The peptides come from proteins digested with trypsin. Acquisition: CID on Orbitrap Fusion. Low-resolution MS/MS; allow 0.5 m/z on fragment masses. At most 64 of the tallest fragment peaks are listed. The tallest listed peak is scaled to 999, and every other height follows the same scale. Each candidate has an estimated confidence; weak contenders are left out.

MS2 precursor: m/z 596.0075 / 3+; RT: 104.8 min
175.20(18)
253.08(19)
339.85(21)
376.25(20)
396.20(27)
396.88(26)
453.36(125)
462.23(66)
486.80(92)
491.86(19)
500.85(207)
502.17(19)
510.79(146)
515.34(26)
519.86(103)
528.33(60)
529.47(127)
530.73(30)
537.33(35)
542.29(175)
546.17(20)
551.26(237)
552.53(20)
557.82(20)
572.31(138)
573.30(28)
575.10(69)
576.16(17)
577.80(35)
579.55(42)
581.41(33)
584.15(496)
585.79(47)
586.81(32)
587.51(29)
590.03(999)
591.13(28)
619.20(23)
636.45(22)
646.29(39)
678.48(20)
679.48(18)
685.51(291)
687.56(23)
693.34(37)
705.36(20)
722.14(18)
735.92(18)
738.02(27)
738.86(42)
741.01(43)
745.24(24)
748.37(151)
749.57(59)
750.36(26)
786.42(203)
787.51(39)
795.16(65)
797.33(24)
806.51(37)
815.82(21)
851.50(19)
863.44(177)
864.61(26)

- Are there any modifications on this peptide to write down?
  Yes, specifically a TMT 6/10/11-plex tag on the N-terminus.

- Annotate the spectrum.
  590.03 -> precursor-18^3; 584.15 -> y10^2; 685.51 -> y6; 551.26 -> b7^2; 500.85 -> b6^2; 786.42 -> y7; 863.44 -> b5; 542.29 -> b7-18^2; 748.37 -> b4; 510.79 -> y9-18^2; 572.31 -> y5; 453.36 -> y8-18^2; 519.86 -> y9^2; 462.23 -> y8^2; 787.51 -> y7+i; 806.51 -> b12^2; 693.34 -> b10^2; 573.30 -> y5+i; 515.34 -> y4; 864.61 -> b5+i; 636.45 -> b9^2

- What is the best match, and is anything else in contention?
  [TMT6plex]-IYLEDHTLGNIIR (0.99)